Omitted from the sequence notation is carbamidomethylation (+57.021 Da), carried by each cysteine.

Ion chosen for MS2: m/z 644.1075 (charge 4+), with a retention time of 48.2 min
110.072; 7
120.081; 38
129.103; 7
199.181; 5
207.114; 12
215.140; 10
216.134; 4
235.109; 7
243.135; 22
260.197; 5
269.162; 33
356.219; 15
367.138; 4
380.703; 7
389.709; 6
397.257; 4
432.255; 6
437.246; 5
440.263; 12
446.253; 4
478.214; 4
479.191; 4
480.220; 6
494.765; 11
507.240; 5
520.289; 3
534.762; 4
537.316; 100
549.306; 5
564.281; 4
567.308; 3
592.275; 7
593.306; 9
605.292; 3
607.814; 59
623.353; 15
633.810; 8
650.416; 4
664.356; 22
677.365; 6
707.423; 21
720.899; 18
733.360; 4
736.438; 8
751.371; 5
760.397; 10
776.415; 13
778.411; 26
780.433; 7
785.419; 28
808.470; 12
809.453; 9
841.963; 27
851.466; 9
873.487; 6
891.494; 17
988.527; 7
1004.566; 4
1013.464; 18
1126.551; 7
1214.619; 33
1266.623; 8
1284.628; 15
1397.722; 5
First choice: FSSKVQTLLELLPEHDLPEHLK
Certainty: confident, 99%
Molecular formula: C118H189N29O35 | Precursor error: +4.2 ppm | Source protein: Lactosylceramide alpha-2,3-sialyltransferase (ST3GAL5, Q9UNP4) | Location: 167-188 | Species: Homo sapiens | Measured neutral mass: 2572.401 Da
Ion assignments: 110.07 = imm. H, 120.08 = imm. F, 129.10 = y(1)-H2O, 207.11 = a(2), 215.14 = internal TL, 216.13 = internal SK, 235.11 = b(2), 243.14 = internal LE, 260.20 = y(2), 356.22 = internal LLE, 380.70 = b(7)-H2O^2+, 389.71 = b(7)^2+, 397.26 = y(3), 437.25 = b(8)-H2O^2+, 446.25 = b(8)^2+, 479.19 = internal PEHD, 494.77 = y(8)^2+, 549.31 = b(5), 592.28 = internal PEHDL, 607.81 = y(10)^2+, 623.35 = y(5), 664.36 = y(11)^2+, 677.37 = b(6), 720.90 = y(12)^2+, 736.44 = y(6), 760.40 = b(7)-H2O, 776.42 = y(13)-H2O^2+, 778.41 = b(7), 780.43 = y(20)^3+, 785.42 = y(13)^2+, 809.45 = y(21)^3+, 841.96 = y(14)^2+, 851.47 = y(7), 873.49 = b(8)-H2O, 891.49 = b(8), 988.53 = y(8), 1214.62 = y(10)

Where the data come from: The sample was prepared from Homo sapiens. Digestion: trypsin. The experiment used HCD for fragmentation.